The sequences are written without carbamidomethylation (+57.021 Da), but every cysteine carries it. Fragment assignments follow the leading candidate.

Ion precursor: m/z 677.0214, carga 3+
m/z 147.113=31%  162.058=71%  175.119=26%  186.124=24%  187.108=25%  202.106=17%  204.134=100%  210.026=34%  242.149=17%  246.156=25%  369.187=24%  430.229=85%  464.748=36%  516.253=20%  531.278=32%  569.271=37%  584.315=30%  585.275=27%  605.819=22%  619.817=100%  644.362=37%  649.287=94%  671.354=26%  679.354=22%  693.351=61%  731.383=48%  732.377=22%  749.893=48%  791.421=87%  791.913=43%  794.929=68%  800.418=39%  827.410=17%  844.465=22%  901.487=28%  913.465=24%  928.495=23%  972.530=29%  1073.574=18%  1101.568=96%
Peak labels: y2 (204.134) | b11++ (619.817) | b10 (1101.568) | y4 (430.229) | b12++ (693.351) | b13++ (749.893) | b6 (731.383) | b14++ (800.418) | y6 (644.362) | y8++ (464.748) | y5 (531.278) | y1 (147.113) | b5 (584.315) | b9 (972.530) | b8 (901.487) | y2-NH3 (187.108) | y2-H2O (186.124) | b16++ (913.465) | y8 (928.495) | b7 (844.465) | a10 (1073.574) | int. LGA (242.149)
Top hit: RLEQGFLGAEHFLTPEGK
Confidence: almost certain
PTMs: none
Precursor error: -0.2 ppm
Intensity explained: 58%
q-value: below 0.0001
Organism: Ectocarpus siliculosus
Neutral mass: 2028.042 Da
Order not shown by the fragments: R1-G5, P15-E16

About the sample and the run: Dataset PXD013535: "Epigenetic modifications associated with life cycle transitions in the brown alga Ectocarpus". The sample comes from Ectocarpus siliculosus. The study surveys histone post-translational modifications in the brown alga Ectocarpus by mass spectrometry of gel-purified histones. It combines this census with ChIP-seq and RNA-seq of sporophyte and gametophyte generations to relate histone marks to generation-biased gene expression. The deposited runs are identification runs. Conditions of this sample: strain: Ec32; material: histones from isolated nuclei; extract: acid-extracted histones, SDS-PAGE gel band, protease digest. Enzymatic digestion was performed using trypsin. Recorded with HCD fragmentation (instrument: Q Exactive HF-X).